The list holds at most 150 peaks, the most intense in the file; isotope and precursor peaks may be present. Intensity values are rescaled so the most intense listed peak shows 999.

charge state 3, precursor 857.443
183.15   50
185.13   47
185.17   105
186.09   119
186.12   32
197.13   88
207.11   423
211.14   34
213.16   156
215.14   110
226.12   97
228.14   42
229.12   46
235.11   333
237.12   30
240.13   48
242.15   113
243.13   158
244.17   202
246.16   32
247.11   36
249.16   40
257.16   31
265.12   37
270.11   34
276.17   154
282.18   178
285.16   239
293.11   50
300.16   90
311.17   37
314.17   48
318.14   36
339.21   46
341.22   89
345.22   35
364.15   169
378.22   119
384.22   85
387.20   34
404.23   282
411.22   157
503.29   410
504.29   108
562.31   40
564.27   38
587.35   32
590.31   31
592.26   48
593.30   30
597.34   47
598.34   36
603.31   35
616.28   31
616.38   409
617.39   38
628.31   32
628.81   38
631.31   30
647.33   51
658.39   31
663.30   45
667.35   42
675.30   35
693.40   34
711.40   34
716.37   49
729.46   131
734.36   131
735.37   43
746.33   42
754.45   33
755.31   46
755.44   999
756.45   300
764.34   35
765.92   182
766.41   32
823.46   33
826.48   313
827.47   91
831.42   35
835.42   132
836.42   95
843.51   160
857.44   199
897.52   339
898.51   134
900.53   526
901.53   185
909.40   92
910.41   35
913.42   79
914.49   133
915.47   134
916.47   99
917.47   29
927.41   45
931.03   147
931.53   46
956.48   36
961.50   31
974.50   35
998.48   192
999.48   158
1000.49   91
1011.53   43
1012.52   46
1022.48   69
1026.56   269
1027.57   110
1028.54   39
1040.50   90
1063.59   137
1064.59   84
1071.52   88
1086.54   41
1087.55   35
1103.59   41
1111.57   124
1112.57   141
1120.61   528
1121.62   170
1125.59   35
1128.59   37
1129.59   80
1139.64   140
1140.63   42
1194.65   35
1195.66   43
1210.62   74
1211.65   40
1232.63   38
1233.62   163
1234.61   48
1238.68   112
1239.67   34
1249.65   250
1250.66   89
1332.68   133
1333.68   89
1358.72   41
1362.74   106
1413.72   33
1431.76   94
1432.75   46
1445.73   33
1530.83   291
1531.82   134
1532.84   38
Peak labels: 276.17 y2 +TR; 404.23 y3 +Q; 503.29 y4 +V; 616.38 y5 +L; 729.46 y6 +L; 843.51 y7 +N; 900.53 y8 +G; 1063.59 y9 +Y; 1120.61 y10 +G; 1249.65 y11 +E; 1362.74 y12 +L; 1530.83 y14 +PA; 765.92 y14^2; 235.11 b2 +AY; 364.15 b3 +E; 592.26 b5 +LD; 663.30 b6 +A; 764.34 b7 +T; 927.41 b8 +Y; 1040.50 b9 +L; 387.20 y3-NH3; 826.48 y7-NH3; 1103.59 y10-NH3; 1232.63 y11-NH3; 746.33 b7-H2O; 909.40 b8-H2O; 1022.48 b9-H2O; 207.11 a2; 857.44 precursor^3; 183.15 LP-CO internal; 185.13 AL internal; 185.17 LV-CO internal; 211.14 LP internal; 213.16 LV internal; 215.14 EL-CO internal; 228.14 NL internal; 229.12 LD internal; 237.12 TY-CO internal; 243.13 EL internal; 247.11 TY-H2O internal; 265.12 TY internal; 282.18 LPA internal; 285.16 GNL internal; 293.11 YE internal; 300.16 LDA internal; 314.17 ALE internal; 341.22 NLL internal; 411.22 PALE internal; 631.31 PALEGY internal; 504.29 y4 13C; 766.41 y14^2 13C; 901.53 y8 13C; 910.41 b8-H2O 13C; 1064.59 y9 13C; 1121.62 y10 13C; 1250.66 y11 13C
Sequence: AYELDATYLPALEGYGNLLVQTR
Confidence: confident, 99%
Modified residues: none | Monoisotopic mass: 2569.3064 Da | Intensity explained: 50% | Bonds covered: 18 of 22 | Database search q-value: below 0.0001 | From protein: Adventurous gliding motility protein AgmK (agmK, Q1D2V1) | Residues: 3137-3159 | Taxon: Myxococcus xanthus | Observed mass: 2569.307 Da | Stretches of unproven order: A1-Y2, L4-D5, P10-A11, T22-R23

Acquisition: Material from Myxococcus xanthus DK 1622 was analysed. The proteins underwent trypsin digestion. Acquired on Q Exactive.